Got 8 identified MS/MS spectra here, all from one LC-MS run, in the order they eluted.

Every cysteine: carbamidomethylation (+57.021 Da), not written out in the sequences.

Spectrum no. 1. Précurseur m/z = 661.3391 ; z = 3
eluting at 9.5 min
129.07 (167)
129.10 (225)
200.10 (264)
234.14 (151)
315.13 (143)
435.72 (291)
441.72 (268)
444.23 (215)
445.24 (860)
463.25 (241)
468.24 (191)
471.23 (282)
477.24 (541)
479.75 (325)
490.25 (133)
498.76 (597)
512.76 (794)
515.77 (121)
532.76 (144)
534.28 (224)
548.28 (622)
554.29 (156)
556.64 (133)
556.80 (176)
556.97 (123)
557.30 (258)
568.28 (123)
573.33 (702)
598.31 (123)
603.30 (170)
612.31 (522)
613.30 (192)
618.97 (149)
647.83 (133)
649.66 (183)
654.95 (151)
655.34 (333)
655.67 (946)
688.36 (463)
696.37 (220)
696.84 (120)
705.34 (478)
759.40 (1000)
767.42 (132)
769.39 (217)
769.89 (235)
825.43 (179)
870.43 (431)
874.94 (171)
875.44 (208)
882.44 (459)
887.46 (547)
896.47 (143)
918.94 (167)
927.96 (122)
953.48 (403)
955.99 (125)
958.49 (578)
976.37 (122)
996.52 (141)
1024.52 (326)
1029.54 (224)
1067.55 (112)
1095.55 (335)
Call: AGADRPKGEAAAQADKPNSK
Match confidence: near certain, 99%
Calculated mass: 1980.9977 Da; Mass error: -1.1 ppm
Ions assigned: 129.07 b2 | 129.10 y1-H2O | 200.10 b3 | 234.14 y2 | 315.13 b4 | 435.72 y8-NH3 2+ | 441.72 b9 2+ | 444.23 y8 2+ | 445.24 y4 | 468.24 b10-H2O 2+ | 471.23 b5 | 477.24 b10 2+ | 479.75 y9 2+ | 512.76 b11 2+ | 548.28 b12 2+ | 554.29 int. PKGEAA | 568.28 b6 | 573.33 y5 | 603.30 b13-H2O 2+ | 612.31 b13 2+ | 647.83 b14 2+ | 655.34 precursor-H2O 3+ | 655.67 precursor-NH3 3+ | 688.36 y6 | 696.37 b7 | 696.84 b15-NH3 2+ | 705.34 b15 2+ | 759.40 y7 | 769.39 b16 2+ | 769.89 b16 2+ M+1 | 825.43 y16-H2O 2+ | 870.43 y8-NH3 | 874.94 b18 2+ | 875.44 b18 2+ M+1 | 882.44 b9 | 887.46 y8 | 953.48 b10 | 955.99 y19 2+ | 958.49 y9 | 996.52 a11 | 1024.52 b11 | 1029.54 y10 | 1067.55 a12 | 1095.55 b12

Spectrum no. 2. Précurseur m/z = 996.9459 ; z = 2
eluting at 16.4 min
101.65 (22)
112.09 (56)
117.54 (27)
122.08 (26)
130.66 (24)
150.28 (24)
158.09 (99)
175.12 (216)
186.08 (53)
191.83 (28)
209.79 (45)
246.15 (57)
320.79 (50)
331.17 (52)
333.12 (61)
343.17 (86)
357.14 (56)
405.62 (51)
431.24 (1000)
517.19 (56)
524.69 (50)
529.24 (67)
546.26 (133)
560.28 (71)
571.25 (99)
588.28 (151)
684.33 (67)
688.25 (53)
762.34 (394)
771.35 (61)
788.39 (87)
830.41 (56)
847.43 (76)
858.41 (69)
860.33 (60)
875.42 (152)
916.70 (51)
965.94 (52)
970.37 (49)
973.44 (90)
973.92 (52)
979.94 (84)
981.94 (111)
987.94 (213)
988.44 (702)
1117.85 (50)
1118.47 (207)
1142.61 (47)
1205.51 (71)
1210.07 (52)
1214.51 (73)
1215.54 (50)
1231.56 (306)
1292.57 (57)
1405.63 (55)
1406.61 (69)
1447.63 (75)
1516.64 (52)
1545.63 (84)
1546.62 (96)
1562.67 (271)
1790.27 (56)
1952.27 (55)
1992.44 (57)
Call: RSSQELSSPGSDSEDAGGAR
Match confidence: very likely, 90%
Calculated mass: 1991.8781 Da; Mass error: -0.4 ppm
Ions assigned: 112.09 R-NH3 immonium | 158.09 y1-NH3 | 175.12 y1 | 246.15 y2 | 331.17 b3 | 343.17 y4-NH3 | 357.14 int. PGSD | 431.24 y5 | 529.24 y6-NH3 | 546.26 y6 | 560.28 a5 | 571.25 b5-NH3 | 588.28 b5 | 684.33 b6-NH3 | 762.34 y8 | 771.35 b7-NH3 | 788.39 b7 | 847.43 a8 | 858.41 b8-NH3 | 860.33 y9-NH3 | 875.42 b8 | 987.94 precursor-H2O 2+ | 988.44 precursor-NH3 2+ | 1118.47 y12 | 1205.51 y13 | 1214.51 b12-NH3 | 1231.56 b12 | 1405.63 y15 | 1447.63 b14 | 1516.64 y16-H2O | 1545.63 b15-NH3 | 1546.62 b15-NH3 M+1 | 1562.67 b15

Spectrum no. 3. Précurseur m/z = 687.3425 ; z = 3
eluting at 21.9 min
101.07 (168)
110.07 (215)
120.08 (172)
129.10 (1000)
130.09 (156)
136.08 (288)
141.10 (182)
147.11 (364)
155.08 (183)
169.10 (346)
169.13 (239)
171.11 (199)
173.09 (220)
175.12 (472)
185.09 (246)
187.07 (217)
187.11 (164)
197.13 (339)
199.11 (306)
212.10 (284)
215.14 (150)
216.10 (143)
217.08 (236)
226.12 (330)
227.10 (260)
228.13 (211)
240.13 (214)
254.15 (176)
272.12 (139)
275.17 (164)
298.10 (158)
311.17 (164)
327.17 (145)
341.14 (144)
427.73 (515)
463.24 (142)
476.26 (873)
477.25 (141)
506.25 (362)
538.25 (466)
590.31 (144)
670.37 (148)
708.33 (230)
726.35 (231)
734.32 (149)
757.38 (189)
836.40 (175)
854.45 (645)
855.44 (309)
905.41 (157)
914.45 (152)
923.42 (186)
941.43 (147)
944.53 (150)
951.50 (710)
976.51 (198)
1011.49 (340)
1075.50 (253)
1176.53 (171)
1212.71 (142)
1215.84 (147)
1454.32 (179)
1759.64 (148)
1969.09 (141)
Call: ETGSHTLQSPAPPSSHSLAR
Match confidence: very likely, 90%
Calculated mass: 2059.0083 Da; Mass error: -1.3 ppm
Ions assigned: 101.07 Q immonium | 110.07 H immonium | 175.12 y1 | 272.12 int. PSS | 327.17 y6-NH3 2+ | 427.73 y8 2+ | 476.26 y9 2+ | 670.37 y6 | 708.33 b7-H2O | 726.35 b7 | 757.38 y7 | 836.40 b8-H2O | 854.45 y8 | 923.42 b9-H2O | 941.43 b9 | 951.50 y9

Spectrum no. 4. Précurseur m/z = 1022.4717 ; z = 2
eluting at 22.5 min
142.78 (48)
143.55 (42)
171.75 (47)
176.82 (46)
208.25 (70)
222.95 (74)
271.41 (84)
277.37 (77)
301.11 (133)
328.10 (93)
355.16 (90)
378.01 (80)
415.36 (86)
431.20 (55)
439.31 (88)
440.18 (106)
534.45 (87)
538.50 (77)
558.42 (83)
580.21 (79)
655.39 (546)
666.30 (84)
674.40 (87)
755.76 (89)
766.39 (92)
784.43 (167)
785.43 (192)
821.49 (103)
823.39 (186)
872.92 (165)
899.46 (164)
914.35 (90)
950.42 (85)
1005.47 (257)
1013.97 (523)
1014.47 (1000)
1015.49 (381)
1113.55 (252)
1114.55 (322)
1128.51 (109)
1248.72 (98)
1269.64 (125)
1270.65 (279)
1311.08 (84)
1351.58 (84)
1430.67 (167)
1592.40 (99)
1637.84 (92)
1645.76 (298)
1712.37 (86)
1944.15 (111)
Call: QGDVGGTCGVVDDEPRPTGK
Match confidence: very likely, 90%
Calculated mass: 2042.9327 Da; Mass error: -1.9 ppm
Ions assigned: 301.11 b3 | 440.18 b5-NH3 | 655.39 y6 | 784.43 y7 | 899.46 y8 | 914.35 b10-NH3 | 1013.97 precursor-NH3 2+ | 1014.47 y9 | 1113.55 y10 | 1114.55 y10 M+1 | 1269.64 y12

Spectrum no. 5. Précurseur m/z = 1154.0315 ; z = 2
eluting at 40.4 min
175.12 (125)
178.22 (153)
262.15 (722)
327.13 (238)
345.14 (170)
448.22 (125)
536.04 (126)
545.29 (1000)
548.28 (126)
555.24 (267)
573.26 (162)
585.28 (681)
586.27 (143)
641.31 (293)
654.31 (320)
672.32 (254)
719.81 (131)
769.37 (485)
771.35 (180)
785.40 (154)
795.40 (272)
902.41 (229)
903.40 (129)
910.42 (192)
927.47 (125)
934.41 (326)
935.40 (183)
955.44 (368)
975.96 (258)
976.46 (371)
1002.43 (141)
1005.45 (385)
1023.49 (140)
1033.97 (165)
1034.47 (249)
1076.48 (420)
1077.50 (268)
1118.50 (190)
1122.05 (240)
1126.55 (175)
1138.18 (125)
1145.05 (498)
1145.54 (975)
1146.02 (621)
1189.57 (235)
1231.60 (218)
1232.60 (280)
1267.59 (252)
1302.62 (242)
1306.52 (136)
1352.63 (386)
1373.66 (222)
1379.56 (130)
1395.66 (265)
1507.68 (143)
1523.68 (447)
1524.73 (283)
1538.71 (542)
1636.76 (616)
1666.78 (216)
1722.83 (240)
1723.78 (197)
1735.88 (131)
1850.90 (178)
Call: LQDFHQWYLAAYADHADSR
Match confidence: near certain, 99%
Calculated mass: 2306.0505 Da; Mass error: -0.9 ppm
Ions assigned: 175.12 y1 | 262.15 y2 | 448.22 y4 | 585.28 y5 | 586.27 y11-H2O 2+ | 641.31 b5 | 769.37 b6 | 771.35 y7 | 795.40 b13-H2O 2+ | 902.41 y15 2+ | 934.41 y8 | 955.44 b7 | 975.96 y16 2+ | 976.46 y16 2+ M+1 | 1005.45 y9 | 1076.48 y10 | 1118.50 b8 | 1145.54 precursor-NH3 2+ | 1189.57 y11 | 1231.60 b9 | 1232.60 b9 M+1 | 1302.62 b10 | 1352.63 y12 | 1373.66 b11 | 1538.71 y13 | 1666.78 y14 | 1722.83 b14

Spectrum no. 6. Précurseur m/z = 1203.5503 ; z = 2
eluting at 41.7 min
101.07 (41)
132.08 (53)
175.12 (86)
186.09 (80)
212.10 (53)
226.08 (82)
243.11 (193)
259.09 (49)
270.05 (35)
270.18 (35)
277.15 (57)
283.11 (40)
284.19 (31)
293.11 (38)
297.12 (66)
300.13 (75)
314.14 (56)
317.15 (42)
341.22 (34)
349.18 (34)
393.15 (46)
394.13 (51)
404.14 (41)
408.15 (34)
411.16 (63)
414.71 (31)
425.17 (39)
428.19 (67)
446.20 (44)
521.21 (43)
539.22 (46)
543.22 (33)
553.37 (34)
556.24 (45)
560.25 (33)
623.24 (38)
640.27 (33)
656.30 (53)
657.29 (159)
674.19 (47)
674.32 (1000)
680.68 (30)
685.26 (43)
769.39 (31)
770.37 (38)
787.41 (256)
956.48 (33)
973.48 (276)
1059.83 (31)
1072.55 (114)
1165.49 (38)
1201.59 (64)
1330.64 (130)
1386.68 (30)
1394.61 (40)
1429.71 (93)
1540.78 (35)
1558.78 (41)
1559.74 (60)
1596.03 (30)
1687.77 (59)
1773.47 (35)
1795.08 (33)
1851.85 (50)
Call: NQGQQYEEVEEVWLPNNSSR
Match confidence: near certain, 99%
Calculated mass: 2405.0884 Da; Mass error: -1.0 ppm
Ions assigned: 101.07 Q immonium | 175.12 y1 | 186.09 int. QG | 212.10 int. PN | 226.08 b2-NH3 | 243.11 b2 | 259.09 int. EE | 283.11 b3-NH3 | 300.13 b3 | 314.14 int. QGQ | 349.18 y3 | 411.16 b4-NH3 | 428.19 b4 | 446.20 y4-NH3 | 539.22 b5-NH3 | 556.24 b5 | 560.25 y5-NH3 | 656.30 y6-H2O | 657.29 y6-NH3 | 674.32 y6 | 769.39 y7-H2O | 770.37 y7-NH3 | 787.41 y7 | 973.48 y8 | 1072.55 y9 | 1201.59 y10 | 1330.64 y11 | 1429.71 y12 | 1558.78 y13 | 1687.77 y14

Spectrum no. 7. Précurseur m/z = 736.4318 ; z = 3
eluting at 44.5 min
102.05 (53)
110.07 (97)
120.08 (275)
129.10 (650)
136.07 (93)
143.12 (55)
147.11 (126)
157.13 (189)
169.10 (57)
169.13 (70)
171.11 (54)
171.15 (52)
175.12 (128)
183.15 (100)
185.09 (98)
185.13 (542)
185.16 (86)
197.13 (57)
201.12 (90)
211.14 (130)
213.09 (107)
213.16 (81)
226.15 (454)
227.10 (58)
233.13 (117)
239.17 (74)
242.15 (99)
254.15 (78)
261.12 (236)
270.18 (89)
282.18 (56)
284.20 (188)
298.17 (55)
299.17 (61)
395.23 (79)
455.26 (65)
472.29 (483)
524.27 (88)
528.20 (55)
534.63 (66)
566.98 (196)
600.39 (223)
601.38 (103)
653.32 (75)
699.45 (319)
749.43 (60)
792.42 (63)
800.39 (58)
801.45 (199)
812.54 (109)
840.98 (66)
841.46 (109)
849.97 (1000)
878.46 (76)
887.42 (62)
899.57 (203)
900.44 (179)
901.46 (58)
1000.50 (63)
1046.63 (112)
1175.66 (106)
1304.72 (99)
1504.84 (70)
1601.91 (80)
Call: IAVPKPPSIEEFSIVKPISR
Match confidence: near certain, 99%
Calculated mass: 2206.2725 Da; Mass error: +0.5 ppm
Ions assigned: 102.05 E immonium | 120.08 F immonium | 143.12 int. AV-CO | 157.13 a2 | 169.13 int. VP-CO | 171.11 int. AV | 175.12 y1 | 183.15 int. PI-CO | 185.09 int. PS | 185.13 b2 | 185.16 int. IV-CO | 197.13 int. VP | 201.12 int. SI | 211.14 int. PI | 213.16 int. IV | 226.15 int. PK | 284.20 b3 | 298.17 int. PSI | 395.23 int. PPSI | 455.26 y4-NH3 | 472.29 y4 | 524.27 int. PPSIE | 600.39 y5 | 653.32 int. PPSIEE | 699.45 y6 | 801.45 y14 2+ | 812.54 y7 | 840.98 y15-H2O 2+ | 841.46 y15-NH3 2+ | 849.97 y15 2+ | 899.57 y8 | 1046.63 y9 | 1304.72 y11 | 1504.84 y13 | 1601.91 y14

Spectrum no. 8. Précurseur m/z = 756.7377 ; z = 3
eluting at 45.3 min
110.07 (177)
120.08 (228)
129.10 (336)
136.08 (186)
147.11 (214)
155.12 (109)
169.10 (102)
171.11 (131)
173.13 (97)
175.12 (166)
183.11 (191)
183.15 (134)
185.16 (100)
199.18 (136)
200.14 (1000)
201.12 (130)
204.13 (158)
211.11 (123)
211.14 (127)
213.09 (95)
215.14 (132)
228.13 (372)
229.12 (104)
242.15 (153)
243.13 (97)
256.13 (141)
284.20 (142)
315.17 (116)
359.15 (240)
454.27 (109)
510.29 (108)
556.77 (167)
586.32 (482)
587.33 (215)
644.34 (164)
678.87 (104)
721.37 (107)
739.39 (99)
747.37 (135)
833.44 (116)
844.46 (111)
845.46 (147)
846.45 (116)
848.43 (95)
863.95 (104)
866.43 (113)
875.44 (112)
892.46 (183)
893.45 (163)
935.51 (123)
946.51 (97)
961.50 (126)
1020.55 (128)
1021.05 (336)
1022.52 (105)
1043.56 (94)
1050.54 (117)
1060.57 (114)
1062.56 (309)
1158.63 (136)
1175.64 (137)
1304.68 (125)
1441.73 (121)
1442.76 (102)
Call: NLSNLTLAHEIAVNENFQLK
Match confidence: very likely, 90%
Calculated mass: 2267.1910 Da; Mass error: +0.1 ppm
Ions assigned: 110.07 H immonium | 120.08 F immonium | 129.10 y1-H2O | 147.11 y1 | 200.14 a2 | 211.11 b2-NH3 | 228.13 b2 | 284.20 int. IAV | 315.17 b3 | 644.34 y11-NH3 2+ | 721.37 y12 2+ | 739.39 b7-NH3 | 863.95 y15 2+ | 892.46 y7 | 946.51 b9-H2O | 1021.05 y18 2+ | 1062.56 y9 | 1175.64 y10 | 1304.68 y11 | 1441.73 y12

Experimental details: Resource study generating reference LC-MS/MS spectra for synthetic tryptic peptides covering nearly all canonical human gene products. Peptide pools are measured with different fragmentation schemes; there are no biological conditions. Conditions of this sample: run type: standard. Peptides were fragmented with HCD. These are synthetic peptides, not a digest.